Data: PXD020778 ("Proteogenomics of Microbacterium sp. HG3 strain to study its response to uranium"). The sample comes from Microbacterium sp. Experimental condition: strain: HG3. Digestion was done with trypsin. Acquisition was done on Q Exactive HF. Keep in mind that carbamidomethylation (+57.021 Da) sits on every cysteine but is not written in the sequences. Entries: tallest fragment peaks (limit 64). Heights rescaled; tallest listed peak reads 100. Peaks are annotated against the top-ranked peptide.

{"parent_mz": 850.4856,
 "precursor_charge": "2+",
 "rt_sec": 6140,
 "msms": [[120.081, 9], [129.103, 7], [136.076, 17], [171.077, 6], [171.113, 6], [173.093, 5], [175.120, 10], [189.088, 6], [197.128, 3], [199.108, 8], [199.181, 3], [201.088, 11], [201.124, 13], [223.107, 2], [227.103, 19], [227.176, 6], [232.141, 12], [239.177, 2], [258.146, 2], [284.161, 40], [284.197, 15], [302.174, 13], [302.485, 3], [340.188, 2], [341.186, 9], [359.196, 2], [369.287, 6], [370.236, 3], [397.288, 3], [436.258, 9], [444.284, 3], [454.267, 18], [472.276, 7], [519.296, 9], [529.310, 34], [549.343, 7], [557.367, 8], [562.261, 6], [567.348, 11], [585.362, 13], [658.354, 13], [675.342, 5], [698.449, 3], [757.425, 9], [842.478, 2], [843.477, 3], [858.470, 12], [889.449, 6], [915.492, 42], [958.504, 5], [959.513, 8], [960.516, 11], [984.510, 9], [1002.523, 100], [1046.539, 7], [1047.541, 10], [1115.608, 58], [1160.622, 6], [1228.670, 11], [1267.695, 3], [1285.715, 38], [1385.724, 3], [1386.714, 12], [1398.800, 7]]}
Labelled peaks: 175.120 y(1)+ +R, 232.141 y(2)+ +G, 529.310 y(5)+ +PTV, 658.354 y(6)+ +E, 757.425 y(7)+ +V, 858.470 y(8)+ +T, 915.492 y(9)+ +G, 1002.523 y(10)+ +S, 1115.608 y(11)+ +I, 1285.715 y(13)+ +GL, 1398.800 y(14)+ +L, 189.088 b(2)+ +ST, 302.174 b(3)+ +L, 472.276 b(5)+ +LG, 585.362 b(6)+ +L, 698.449 b(7)+ +I, 984.510 y(10)-H2O+, 1267.695 y(13)-H2O+, 171.077 b(2)-H2O+, 284.161 b(3)-H2O+, 454.267 b(5)-H2O+, 567.348 b(6)-H2O+, 444.284 a(5)+, 557.367 a(6)+, 171.113 int. LG, 199.108 int. PT, 199.181 int. LL-CO, 201.124 int. IS, 227.103 int. EP, 227.176 int. LL, 258.146 int. ISG, 284.197 int. LLG, 359.196 int. ISGT
Likeliest peptide: STLLGLISGTVEPTVGR, secure
Modifications: none
Chemical formula: C74H130N20O25
Backbone bonds with an ion: 13 of 16
Observed mass: 1698.957 Da